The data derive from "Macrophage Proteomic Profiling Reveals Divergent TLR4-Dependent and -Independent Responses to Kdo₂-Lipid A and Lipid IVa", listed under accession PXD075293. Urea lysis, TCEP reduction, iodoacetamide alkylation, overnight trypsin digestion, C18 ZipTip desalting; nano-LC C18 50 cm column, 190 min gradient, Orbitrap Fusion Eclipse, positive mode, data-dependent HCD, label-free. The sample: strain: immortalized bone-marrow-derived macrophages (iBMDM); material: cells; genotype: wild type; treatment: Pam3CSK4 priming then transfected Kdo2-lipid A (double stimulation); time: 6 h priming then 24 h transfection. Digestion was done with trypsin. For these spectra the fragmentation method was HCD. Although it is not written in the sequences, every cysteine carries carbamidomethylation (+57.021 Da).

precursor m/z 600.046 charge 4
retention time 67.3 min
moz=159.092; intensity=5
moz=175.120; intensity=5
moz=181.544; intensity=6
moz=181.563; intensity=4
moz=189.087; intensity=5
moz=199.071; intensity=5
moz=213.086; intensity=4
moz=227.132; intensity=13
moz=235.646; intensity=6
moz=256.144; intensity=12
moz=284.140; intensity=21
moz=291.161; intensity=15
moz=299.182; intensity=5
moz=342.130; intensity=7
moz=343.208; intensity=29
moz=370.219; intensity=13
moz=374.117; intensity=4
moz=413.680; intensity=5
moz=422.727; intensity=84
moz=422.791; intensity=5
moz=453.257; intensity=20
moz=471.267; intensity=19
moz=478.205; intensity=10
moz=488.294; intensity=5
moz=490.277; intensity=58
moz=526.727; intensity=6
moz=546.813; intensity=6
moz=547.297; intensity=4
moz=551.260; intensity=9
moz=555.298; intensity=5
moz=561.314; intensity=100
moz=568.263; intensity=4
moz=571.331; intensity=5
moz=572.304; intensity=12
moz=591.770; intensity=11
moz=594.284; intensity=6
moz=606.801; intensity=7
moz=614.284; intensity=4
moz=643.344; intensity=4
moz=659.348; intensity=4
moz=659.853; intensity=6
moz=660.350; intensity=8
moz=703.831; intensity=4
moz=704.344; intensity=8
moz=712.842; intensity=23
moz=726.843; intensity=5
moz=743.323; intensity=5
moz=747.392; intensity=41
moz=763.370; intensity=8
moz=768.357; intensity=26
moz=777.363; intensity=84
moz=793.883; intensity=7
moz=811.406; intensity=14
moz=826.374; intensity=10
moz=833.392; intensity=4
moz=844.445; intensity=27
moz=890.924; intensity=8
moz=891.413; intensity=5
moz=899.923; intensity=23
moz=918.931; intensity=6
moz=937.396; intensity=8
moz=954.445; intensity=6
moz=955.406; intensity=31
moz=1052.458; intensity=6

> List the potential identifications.
RAAATQPDGKDTPDEPWAFPAR - 0.99

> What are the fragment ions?
imm(W)	159.092
y1	175.120
int. PD	213.086
b5-H2O++	227.132
int. PW-CO	256.144
int. PW	284.140
b6-H2O++	291.161
b3	299.182
int. PDE	342.130
y3	343.208
b4	370.219
y7++	422.727
b5-H2O	453.257
b5	471.267
y4	490.277
y5	561.314
b12++	606.801
b14-H2O++	703.831
b14++	712.842
y6	747.392
b15-H2O++	768.357
b15++	777.363
y14++	793.883
b8	811.406
y7	844.445
y16-H2O++	890.924
y16-NH3++	891.413
y16++	899.923
b17++	918.931
b18++	954.445

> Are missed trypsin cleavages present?
After R1 and K10; 2 in total.

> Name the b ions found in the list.
b3, b4, b5, b8, b12, b14, b15, b17 and b18.

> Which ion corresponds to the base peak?
It is y5 at m/z 561.314: the last 5 residues (AFPAR), charge 1+.

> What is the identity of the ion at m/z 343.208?
Ion y3 is the peak at m/z 343.208: the last 3 residues (PAR), charge 1+.